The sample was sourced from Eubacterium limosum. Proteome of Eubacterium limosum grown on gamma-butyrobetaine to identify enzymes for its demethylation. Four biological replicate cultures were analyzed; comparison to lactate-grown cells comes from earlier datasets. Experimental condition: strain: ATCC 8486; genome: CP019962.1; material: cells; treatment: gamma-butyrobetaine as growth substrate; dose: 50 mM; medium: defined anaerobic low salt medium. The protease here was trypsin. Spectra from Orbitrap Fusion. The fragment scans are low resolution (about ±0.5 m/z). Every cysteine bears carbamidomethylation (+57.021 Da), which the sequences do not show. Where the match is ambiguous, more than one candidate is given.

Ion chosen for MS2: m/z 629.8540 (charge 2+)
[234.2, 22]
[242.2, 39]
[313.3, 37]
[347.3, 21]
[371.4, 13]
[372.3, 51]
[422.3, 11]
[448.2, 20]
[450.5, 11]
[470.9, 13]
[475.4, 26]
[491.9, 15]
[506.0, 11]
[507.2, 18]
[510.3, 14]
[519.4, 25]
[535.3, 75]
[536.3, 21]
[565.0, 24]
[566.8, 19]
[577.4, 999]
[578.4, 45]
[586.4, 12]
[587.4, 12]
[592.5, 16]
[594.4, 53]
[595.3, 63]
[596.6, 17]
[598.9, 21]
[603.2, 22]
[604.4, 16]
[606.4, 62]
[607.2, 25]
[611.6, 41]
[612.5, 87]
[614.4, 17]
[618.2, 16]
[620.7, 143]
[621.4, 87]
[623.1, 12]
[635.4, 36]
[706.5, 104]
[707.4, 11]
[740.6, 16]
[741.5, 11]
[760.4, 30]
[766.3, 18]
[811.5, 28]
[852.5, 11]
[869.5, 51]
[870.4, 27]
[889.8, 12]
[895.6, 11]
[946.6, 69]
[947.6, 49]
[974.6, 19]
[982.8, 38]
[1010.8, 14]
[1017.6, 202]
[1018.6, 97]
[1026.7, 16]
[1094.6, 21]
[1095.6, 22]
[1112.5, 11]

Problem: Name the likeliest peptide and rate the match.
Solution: LQAGEQIATISK (99%)

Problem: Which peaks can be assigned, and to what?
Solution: {"y2": 234.2, "b2": 242.2, "b3": 313.3, "y3": 347.3, "y5": 519.4, "precursor-H2O²⁺": 620.7, "y7": 760.4, "b8": 811.5, "y9": 946.6, "y9 M+1": 947.6, "y10": 1017.6, "y10 M+1": 1018.6, "b11-H2O": 1094.6, "b11-NH3": 1095.6}

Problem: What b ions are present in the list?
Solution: b2, b3 and b8.